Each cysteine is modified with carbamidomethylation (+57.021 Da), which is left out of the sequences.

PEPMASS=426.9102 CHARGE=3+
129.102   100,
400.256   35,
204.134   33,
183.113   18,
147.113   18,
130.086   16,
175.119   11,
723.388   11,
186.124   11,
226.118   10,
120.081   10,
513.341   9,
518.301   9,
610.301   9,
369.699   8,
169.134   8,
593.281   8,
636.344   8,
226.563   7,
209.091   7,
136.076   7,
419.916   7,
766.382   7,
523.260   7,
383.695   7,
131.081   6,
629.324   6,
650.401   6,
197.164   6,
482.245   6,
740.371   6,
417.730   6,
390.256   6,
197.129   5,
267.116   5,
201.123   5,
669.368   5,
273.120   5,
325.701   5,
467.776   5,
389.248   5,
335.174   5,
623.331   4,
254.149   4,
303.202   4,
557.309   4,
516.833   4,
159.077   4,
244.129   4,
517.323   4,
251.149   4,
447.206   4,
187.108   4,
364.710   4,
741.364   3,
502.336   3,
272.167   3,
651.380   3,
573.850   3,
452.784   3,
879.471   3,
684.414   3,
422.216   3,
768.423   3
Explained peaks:
129.102,y1-H2O
130.086,y1-NH3
147.113,y1
186.124,y2-H2O
187.108,y2-NH3
204.134,y2
226.118,b2-H2O
244.129,b2
254.149,int PVG
273.120,int TGN
303.202,y3
325.701,y6++
383.695,b7++
400.256,y4
422.216,int GNIH
467.776,y9++
513.341,y5
518.301,y10++
629.324,b6
650.401,y6
766.382,b7
879.471,b8
Candidate: DKTGNIHIPVGK (99%)
PTMs: none
Elemental formula: C56H95N17O17
Precursor mass error: -0.3 ppm
Intensity explained: 55%
Organism: Fervidobacterium pennivorans
Precursor neutral mass: 1277.709 Da
Peptide ends: one end was not made by the enzyme
Order not shown by the fragments: D1-K2, G4-I6

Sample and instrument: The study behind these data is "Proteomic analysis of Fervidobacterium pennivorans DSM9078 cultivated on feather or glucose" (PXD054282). The sample material stems from Fervidobacterium pennivorans DSM 9078. Digestion of the proteins employed trypsin. Acquisition was done on Orbitrap Exploris 480.